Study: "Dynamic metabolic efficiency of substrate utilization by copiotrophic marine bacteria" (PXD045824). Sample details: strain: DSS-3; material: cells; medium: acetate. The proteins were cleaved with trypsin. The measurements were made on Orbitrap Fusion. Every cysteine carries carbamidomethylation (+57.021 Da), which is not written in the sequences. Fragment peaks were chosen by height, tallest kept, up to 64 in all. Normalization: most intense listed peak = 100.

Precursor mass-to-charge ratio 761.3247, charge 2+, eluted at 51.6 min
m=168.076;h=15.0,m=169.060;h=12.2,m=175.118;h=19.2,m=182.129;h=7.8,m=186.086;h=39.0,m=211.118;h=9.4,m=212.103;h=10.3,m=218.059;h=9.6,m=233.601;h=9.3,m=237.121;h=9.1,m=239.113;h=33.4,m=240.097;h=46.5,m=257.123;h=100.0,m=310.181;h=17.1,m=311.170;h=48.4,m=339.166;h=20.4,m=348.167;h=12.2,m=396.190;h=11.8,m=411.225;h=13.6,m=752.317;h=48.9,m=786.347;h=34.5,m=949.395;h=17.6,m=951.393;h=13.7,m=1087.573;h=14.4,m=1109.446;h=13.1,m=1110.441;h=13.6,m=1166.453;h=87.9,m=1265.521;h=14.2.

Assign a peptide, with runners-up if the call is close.
QGAVGCYSCQTYK
Est. probability: 99%
Close rivals: none

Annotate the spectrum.
168.076 b2-H2O
169.060 b2-NH3
186.086 b2
218.059 internal-GC
239.113 b3-H2O
240.097 b3-NH3
257.123 b3
310.181 y2
339.166 b4-NH3
396.190 b5-NH3
411.225 y3
752.317 precursor-H2O^2+
786.347 y6
949.395 y7
1109.446 y8
1110.441 y8 iso1
1166.453 y9
1265.521 y10

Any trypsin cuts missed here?
Count: 0.